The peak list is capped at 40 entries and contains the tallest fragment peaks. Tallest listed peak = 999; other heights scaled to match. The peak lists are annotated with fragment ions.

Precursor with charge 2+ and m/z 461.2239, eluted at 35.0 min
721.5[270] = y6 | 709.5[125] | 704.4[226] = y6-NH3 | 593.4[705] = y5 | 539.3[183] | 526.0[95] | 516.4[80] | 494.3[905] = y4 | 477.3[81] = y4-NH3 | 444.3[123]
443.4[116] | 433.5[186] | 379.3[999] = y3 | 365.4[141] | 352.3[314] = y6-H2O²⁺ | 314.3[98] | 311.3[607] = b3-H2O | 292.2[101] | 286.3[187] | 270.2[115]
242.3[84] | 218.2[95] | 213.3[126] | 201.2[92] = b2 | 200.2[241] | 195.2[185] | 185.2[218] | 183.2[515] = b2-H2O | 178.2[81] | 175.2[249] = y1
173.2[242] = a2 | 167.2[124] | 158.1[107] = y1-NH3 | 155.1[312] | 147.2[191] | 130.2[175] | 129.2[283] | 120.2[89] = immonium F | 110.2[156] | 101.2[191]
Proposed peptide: EAQVDGFR
Confidence in the match: 0.99
Mods: none; Calculated mass: 920.4352 Da; Precursor mass error: -2.1 ppm; Share of listed intensity explained: 57%; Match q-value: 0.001; Order not shown by the fragments: E1-A2, G6-F7

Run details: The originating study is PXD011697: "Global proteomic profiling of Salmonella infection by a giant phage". The proteins were cleaved with trypsin. Recorded on Orbitrap Fusion Lumos. MS2 resolution: low (0.5 m/z tolerance).